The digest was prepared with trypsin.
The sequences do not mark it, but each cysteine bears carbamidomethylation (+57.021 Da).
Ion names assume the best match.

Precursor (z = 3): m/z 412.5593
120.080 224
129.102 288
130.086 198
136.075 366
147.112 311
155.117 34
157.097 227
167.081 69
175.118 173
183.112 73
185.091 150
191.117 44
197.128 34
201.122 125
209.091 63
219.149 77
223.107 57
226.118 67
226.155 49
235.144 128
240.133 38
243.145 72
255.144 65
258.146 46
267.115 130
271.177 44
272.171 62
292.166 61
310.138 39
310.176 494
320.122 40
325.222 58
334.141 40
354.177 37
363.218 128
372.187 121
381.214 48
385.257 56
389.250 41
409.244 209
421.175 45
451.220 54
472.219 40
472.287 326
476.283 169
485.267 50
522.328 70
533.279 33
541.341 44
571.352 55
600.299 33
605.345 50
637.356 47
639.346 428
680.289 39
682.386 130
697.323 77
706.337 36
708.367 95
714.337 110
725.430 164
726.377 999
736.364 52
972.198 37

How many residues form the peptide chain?
10 amino acid residues.

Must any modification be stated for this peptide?
No.

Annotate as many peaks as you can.
y1 +K 147.112; y2 +Y 310.176; y3 +V 409.244; y4 +L 522.328; y5 +D 637.356; b2 +NK 243.145; b3 +E 372.187; b4 +L 485.267; b6 +ND 714.337; y1-H2O 129.102; y1-NH3 130.086; y2-H2O 292.166; b2-NH3 226.118; b3-H2O 354.177; immonium Y 136.075

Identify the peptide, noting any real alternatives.
- NKELNDLVYK (99%)

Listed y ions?
y1, y2, y3, y4 and y5.

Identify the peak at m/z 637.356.
The signal at m/z 637.356 corresponds to y5, namely the last 5 residues (DLVYK), charge 1+.

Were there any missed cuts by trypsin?
Missed sites: 1, after K2.

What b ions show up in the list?
b2, b3, b4 and b6.